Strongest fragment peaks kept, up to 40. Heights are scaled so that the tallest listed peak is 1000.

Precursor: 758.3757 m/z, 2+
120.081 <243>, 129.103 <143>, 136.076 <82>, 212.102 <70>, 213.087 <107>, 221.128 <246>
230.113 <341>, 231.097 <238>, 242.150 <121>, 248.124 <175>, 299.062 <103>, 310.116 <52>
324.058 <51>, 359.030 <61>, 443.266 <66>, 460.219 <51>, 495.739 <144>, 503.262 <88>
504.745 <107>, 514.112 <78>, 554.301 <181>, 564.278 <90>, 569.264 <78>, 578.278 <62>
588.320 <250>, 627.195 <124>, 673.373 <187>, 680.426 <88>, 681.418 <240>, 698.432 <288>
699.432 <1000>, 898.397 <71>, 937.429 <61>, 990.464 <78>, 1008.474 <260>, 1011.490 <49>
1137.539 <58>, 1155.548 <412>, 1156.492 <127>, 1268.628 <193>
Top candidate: (ac)-SKPHSEAGTAFIQT
Probability correct: 0.90
Modified residues: acetylation on the N-terminus
Backbone bonds with an ion: 4 of 13
Source protein: Pyruvate kinase PKM (PKM, P14618)
Protein positions: 2-15
Taxon: Homo sapiens
Order not fixed by the main ion series: S1-T9, Q13-T14
Peak annotations: F immonium 120.081 | y(2)-18 230.113 | y(2)-17 231.097 | y(2) 248.124 | b(9)-18(2+) 460.219 | b(10)-18(2+) 495.739 | b(10)(2+) 504.745 | b(11)-18(2+) 569.264 | b(11)(2+) 578.278 | b(9) 937.429 | b(10)-18 990.464 | b(10) 1008.474 | b(11)-18 1137.539 | b(11) 1155.548 | b(12) 1268.628

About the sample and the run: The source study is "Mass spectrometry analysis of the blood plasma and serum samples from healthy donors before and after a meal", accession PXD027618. Organism(s): Homo sapiens. Experimental condition: material: blood serum; clinical group: healthy; extract: endogenous peptides (below 10 kDa ultrafiltrate, C18 desalted). Data were acquired on peptides that had not been treated with a protease. Mass spectrometer used: Q Exactive HF.